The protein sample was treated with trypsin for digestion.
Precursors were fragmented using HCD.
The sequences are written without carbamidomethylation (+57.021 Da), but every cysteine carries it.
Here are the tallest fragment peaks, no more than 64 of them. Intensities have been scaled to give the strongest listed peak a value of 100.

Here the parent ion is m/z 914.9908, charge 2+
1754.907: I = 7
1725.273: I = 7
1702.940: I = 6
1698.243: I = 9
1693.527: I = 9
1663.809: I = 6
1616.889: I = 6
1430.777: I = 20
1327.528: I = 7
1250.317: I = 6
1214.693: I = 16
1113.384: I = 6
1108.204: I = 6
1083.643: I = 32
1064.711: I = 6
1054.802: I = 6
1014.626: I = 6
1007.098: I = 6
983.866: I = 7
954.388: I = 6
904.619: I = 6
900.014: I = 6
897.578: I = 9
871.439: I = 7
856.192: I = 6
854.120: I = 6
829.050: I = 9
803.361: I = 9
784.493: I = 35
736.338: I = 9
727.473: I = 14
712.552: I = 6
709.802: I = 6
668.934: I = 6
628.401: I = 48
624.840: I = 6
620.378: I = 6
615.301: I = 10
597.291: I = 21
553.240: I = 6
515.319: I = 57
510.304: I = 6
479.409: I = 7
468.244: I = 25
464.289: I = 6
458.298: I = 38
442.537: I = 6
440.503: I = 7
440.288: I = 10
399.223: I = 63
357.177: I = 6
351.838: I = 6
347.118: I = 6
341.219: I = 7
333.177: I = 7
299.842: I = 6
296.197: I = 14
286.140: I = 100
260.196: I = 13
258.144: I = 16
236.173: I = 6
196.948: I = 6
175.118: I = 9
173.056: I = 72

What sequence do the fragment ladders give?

From precursor m/z 914.9908 and charge 2+, the neutral mass comes to 1827.967 Da.

y ions in order from the C-terminus, measured from water plus a proton (19.018):
y2 260.196: +241.178 = maybe K + L/I; order not shown
y4 458.298: +198.102 = maybe P + T; order not shown
y5 515.319: +57.021 = G
y6 628.401: +113.082 = L/I
y7 727.473: +99.072 = V
y8 784.493: +57.020 = G
y9 897.578: +113.085 = L/I
y? 1083.643: +186.065 = maybe W, or A + D, or E + G; order not shown
y? 1214.693: +131.050 = M
Delta mass, final y ion to intact peptide (MH+): 614.28 = a gap, not read here

The b ladder begins at 1.007 (a proton) and is read from the N-terminus:
b? 173.056: +172.049 = maybe D + G; order not shown
b? 286.140: +113.084 = L/I
b? 399.223: +113.083 = L/I
b? 615.301: +216.078 = maybe D + T, or E + S; order not shown
b? 803.361: +188.060 = maybe G + M, or S + T; order not shown

Across the two ladders, b 803.361 to the complement of y 1083.643: 57.02 = G
Across the two ladders, b 803.361 to the complement of y 897.578: 129.04 = E

These singly charged ions give only part of the sequence: {172.049}LL{216.078}MGELGVLG{198.102}{241.178}. Mass does not tell L from I, so L stands for either.

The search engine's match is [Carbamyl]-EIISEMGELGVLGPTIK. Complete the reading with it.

- [Carbamyl]-E: calculated 172.048, observed 172.049
- SE: calculated 216.075, observed 216.078
- PT: calculated 198.100, observed 198.102
- IK: calculated 241.179, observed 241.178
Peptide mass: 1827.965 Da (calculated).

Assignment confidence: firm, 99%
What each peak is: 173.056 -> b1 | 258.144 -> a2 | 260.196 -> y2 | 286.140 -> b2 | 357.177 -> int. GELG | 399.223 -> b3 | 440.288 -> y4-H2O | 458.298 -> y4 | 468.244 -> b4-H2O | 515.319 -> y5 | 597.291 -> b5-H2O | 615.301 -> b5 | 628.401 -> y6 | 727.473 -> y7 | 784.493 -> y8 | 803.361 -> b7 | 897.578 -> y9 | 1083.643 -> y11 | 1214.693 -> y12